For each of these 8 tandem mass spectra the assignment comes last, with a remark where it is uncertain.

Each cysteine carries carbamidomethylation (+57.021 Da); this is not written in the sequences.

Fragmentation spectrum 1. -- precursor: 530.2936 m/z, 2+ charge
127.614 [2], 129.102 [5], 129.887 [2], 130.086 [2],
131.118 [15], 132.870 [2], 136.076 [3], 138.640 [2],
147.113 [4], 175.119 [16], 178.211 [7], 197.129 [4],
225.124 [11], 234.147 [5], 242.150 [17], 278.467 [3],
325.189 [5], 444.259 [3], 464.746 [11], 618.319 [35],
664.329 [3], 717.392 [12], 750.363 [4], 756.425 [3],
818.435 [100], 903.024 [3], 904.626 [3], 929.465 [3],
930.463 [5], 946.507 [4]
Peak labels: 175.119: y1, 618.319: y5, 717.392: y6, 818.435: y7, 946.507: y8, 242.150: b2, 929.465: y8-NH3, 464.746: y8-H2O^2, 225.124: b2-NH3, 325.189: b3-H2O
Candidate: LQTVNTLDR, highly likely
PTMs: none | Intensity explained: 73% | Stretches of unproven order: N5-D8

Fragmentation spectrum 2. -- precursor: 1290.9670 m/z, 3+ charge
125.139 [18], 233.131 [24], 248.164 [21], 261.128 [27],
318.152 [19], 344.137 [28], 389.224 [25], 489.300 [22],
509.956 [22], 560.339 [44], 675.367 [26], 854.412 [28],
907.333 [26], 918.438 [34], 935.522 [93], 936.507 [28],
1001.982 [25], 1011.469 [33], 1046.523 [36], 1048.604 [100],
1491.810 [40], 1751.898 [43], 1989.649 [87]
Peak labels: 248.164: y2, 489.300: y5, 560.339: y6, 675.367: y7, 935.522: y9, 1048.604: y10, 1491.810: y14, 1751.898: y16, 261.128: b2, 318.152: b3, 918.438: b8, 1046.523: b9, 1001.982: b19-H2O^2, 233.131: a2
Candidate: M(+15.99)LGVKDEEKPESTTATTGEVMETDQVIFLDAGALTK, highly likely
PTMs: oxidation on M1 | Intensity explained: 65% | Stretches of unproven order: M1-L2, V4-E8, P10-V20, M21-E22, T23-V26, F28-L29, G32-L34, T35-K36

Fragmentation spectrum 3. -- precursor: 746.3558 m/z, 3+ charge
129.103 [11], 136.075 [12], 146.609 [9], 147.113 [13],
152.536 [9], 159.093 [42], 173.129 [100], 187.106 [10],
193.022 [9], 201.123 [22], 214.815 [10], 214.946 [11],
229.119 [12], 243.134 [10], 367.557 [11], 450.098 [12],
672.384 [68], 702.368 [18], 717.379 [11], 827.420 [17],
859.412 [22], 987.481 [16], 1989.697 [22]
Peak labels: no assignments
Candidate: unassigned

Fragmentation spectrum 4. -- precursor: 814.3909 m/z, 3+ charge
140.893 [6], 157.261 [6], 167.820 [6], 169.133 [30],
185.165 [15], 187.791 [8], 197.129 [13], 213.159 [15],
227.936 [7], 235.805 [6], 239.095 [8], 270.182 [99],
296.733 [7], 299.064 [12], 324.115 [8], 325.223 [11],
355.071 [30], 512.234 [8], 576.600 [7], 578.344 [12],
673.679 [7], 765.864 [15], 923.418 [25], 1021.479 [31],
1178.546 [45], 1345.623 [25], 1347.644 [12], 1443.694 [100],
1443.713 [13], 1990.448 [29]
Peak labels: no assignments
Candidate: unidentified

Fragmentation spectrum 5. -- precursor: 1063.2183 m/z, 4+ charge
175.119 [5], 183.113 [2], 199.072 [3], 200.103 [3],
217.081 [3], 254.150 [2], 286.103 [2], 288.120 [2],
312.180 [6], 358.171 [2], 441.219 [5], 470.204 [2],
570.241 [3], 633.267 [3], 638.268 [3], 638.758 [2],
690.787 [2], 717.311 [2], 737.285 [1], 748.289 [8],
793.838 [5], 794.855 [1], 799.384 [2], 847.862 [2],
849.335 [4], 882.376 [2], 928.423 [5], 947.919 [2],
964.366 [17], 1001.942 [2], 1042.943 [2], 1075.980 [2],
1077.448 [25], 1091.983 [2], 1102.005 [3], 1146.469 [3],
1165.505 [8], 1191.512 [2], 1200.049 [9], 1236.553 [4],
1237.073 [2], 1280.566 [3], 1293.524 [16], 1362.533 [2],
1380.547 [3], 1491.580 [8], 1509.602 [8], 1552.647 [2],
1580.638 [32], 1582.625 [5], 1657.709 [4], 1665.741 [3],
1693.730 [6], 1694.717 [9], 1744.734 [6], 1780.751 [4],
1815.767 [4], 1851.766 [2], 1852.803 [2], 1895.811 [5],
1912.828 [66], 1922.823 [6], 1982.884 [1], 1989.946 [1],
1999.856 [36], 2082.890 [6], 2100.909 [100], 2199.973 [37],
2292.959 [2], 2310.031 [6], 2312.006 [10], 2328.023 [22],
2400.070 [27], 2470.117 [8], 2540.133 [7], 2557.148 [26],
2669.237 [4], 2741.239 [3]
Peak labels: 175.119: y1, 312.180: y2, 441.219: y3, 799.384: y6, 928.423: y7, 793.838: y13^2, 1657.709: y14, 1744.734: y15, 1815.767: y16, 1912.828: y17, 1999.856: y18, 2100.909: y19, 2199.973: y20, 2328.023: y21, 1200.049: y22^2, 2470.117: y23, 2557.148: y24, 2741.239: y26, 470.204: b4, 633.267: b5, 748.289: b6, 849.335: b7, 964.366: b8, 1077.448: b9, 1293.524: b11, 1380.547: b12, 690.787: b12^2, 1509.602: b13, 1580.638: b14, 1693.730: b15, 1780.751: b16, 1851.766: b17, 1922.823: b18, 1895.811: y17-NH3, 947.919: y17-H2O^2, 2082.890: y19-H2O, 1091.983: y20-NH3^2, 2310.031: y21-H2O, 1191.512: y22-NH3^2, 2540.133: y24-NH3, 1982.884: y37-H2O^2, 1146.469: b10-H2O, 638.268: b11-H2O^2, 638.758: b11-NH3^2, 1362.533: b12-H2O, 1491.580: b13-H2O, 882.376: b16-NH3^2, 1552.647: a14, 199.072: int DT-H2O, 200.103: int AQ, 217.081: int DT, 288.120: int SEA, 358.171: int SAAQ
Candidate: (-17.03)-QRSDYDTDLSESEAISAAQVTSPASAPSETEDESRDEHR, almost certain
PTMs: cyclisation to pyroglutamate on the N-terminus | Intensity explained: 84% | Stretches of unproven order: Q1-D4, S10-E11, P27-D32, S34-D36

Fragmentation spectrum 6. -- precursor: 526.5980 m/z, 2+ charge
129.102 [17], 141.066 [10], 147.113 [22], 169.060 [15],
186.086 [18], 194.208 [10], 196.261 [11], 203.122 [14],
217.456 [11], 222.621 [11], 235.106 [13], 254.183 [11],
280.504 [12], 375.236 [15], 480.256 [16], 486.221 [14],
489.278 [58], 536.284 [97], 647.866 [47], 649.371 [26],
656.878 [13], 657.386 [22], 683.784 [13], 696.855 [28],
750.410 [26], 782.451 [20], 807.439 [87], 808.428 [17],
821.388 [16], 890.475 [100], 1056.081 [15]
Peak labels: no assignments
Candidate: no reliable match

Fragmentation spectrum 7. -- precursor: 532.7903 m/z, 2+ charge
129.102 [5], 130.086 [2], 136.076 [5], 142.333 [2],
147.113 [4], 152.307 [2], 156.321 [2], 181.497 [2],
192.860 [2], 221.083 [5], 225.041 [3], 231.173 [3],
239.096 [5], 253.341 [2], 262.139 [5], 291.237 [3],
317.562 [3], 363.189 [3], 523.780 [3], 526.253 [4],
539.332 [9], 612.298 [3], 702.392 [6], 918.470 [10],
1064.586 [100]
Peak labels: 147.113: y1, 262.139: y2, 363.189: y3, 526.253: y4, 539.332: b5, 702.392: b6, 918.470: b8, 129.102: y1-H2O, 130.086: y1-NH3, 136.076: Y immonium
Candidate: RTAPIYTDK, highly likely
PTMs: none | Intensity explained: 27% | Stretches of unproven order: R1-I5

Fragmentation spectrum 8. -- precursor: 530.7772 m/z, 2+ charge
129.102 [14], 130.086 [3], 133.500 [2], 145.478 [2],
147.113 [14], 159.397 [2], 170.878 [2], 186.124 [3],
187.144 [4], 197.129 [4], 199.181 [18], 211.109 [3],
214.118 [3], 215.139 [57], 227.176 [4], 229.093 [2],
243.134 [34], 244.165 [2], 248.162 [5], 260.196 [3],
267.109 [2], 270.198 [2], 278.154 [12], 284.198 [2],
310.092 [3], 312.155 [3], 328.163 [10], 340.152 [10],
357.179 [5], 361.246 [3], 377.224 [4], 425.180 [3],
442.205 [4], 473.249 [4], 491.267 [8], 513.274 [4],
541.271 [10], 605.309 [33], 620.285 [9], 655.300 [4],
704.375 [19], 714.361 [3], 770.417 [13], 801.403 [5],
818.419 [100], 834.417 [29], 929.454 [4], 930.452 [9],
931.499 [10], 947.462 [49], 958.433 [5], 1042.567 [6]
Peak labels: 147.113: y1, 278.154: y2, 377.224: y3, 491.267: y4, 605.309: y5, 704.375: y6, 818.419: y7, 947.462: y8, 243.134: b2, 357.179: b3, 129.102: y1-H2O, 130.086: y1-NH3, 801.403: y7-NH3, 929.454: y8-H2O, 340.152: b3-NH3, 215.139: a2, 186.124: int NV-CO, 214.118: int NV, 229.093: int NN, 328.163: int NVN, 442.205: int NVNN
Candidate: LENVNNVMK, almost certain
PTMs: none | Intensity explained: 69% | Stretches of unproven order: none

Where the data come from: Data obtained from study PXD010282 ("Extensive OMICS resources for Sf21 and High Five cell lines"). The study covers Spodoptera frugiperda and Trichoplusia ni. Protein digestion was performed with trypsin. Fragment m/z values are singly charged equivalents where a charge could be assigned, and as recorded otherwise.